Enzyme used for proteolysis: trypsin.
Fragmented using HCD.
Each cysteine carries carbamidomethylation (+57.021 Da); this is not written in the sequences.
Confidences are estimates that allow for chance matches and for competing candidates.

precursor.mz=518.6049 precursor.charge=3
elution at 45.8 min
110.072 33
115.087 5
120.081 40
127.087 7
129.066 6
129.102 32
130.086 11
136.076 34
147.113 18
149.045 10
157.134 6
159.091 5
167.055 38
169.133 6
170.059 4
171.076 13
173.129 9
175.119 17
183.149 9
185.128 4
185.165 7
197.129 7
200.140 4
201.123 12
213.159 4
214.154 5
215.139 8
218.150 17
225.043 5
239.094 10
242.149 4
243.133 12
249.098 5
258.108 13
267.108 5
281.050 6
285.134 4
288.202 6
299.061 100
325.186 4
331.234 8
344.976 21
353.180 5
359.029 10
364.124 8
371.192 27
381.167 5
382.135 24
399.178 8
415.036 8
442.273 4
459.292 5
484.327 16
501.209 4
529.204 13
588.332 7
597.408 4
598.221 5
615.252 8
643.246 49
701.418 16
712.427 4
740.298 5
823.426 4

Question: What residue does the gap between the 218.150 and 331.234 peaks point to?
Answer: Peak-to-peak difference 113.084; matches leucine or isoleucine (L/I), residue mass 113.084.

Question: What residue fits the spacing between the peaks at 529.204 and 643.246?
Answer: The separation is 114.042, consistent with asparagine (N) at residue mass 114.043.

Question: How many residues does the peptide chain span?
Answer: Residue count: 13.

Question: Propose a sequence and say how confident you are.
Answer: DEHFNPLLEQIAK (secure)

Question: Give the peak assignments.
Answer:
110.072,imm(H)
120.081,imm(F)
129.102,y1-H2O
130.086,y1-NH3
147.113,y1
200.140,y2-H2O
201.123,y2-NH3
218.150,y2
325.186,int. NPL
331.234,y3
353.180,int. LEQ-H2O
364.124,b3-H2O
371.192,int. LEQ
382.135,b3
399.178,int. HFN
459.292,y4
501.209,a4
529.204,b4
588.332,y5
615.252,a5
643.246,b5
701.418,y6
740.298,b6

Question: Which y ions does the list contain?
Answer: y1, y2, y3, y4, y5 and y6.

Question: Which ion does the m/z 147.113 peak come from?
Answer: m/z 147.113 is labelled y1, which refers to the last residue (K), charge 1+.

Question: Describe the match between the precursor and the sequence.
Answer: That is an error of +2.8 ppm, since the calculated m/z is 518.6035.